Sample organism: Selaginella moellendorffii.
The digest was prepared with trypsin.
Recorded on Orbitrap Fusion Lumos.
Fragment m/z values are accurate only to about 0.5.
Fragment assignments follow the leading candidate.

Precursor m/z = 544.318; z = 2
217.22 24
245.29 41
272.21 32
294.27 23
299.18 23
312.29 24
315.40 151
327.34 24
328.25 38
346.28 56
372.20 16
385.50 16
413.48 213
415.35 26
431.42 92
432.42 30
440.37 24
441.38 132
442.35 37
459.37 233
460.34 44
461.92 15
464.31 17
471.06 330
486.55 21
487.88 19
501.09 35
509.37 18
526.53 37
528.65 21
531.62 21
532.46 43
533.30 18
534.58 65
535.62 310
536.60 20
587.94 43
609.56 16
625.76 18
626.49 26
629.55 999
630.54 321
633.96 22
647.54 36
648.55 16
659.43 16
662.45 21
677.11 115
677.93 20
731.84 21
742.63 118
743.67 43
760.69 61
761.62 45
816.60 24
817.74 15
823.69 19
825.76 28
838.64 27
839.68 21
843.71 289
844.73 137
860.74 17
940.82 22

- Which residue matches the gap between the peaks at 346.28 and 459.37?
  A gap of 113.09 fits leucine or isoleucine (L/I), residue mass 113.08.

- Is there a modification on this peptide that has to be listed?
  No reportable modification.

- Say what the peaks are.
    217.22 a2
  245.29 b2
  272.21 y2
  315.40 y5^2+
  328.25 b3-H2O
  346.28 b3
  413.48 y7-H2O^2+
  431.42 a4
  441.38 b4-H2O
  442.35 b4-H2O M+1
  459.37 b4
  460.34 b4 M+1
  471.06 y8^2+
  532.46 y4
  533.30 y4 M+1
  535.62 parent-H2O^2+
  629.55 y5
  630.54 y5 M+1
  742.63 y6
  743.67 y6 M+1
  816.60 b7
  817.74 b7 M+1
  843.71 y7
  844.73 y7 M+1
  940.82 y8

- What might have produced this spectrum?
  FPTLPFIPR
P(correct): 0.99
Also possible: none